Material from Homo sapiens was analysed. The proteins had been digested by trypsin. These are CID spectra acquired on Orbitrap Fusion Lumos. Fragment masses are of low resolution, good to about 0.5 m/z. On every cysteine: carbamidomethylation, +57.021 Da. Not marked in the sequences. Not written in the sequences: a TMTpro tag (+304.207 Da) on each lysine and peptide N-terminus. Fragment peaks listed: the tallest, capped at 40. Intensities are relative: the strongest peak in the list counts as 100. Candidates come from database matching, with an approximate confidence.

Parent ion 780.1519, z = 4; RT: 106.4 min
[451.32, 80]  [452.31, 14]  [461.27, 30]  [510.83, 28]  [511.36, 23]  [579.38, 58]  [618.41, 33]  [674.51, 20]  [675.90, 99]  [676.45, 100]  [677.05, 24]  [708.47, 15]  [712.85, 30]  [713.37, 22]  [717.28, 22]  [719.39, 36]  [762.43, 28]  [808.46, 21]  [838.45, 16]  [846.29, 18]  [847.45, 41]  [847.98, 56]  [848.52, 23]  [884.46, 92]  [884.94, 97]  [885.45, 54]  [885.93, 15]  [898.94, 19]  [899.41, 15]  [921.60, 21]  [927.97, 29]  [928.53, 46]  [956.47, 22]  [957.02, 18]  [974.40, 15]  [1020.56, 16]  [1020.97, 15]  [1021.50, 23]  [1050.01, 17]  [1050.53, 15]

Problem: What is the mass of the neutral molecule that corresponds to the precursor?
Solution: With 1.00728 as the proton mass, (m/z − 1.00728) × 4 = 3116.578 Da.

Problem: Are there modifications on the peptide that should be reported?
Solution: Negative.

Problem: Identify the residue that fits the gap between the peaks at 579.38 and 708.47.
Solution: A gap of 129.09 fits glutamate (E), residue mass 129.04.

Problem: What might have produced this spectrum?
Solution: GVFEAIVDQSPFVPEETMEEQK 99%

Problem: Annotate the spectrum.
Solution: 451.32 y1 | 452.31 y1 isotope | 461.27 b2 | 579.38 y2 | 708.47 y3 | 712.85 y9++ | 719.39 b4-H2O | 762.43 y10++ | 808.46 b5 | 838.45 b13-H2O++ | 847.45 b13++ | 884.94 y12++ | 921.60 b6 | 927.97 y13++ | 1020.56 b7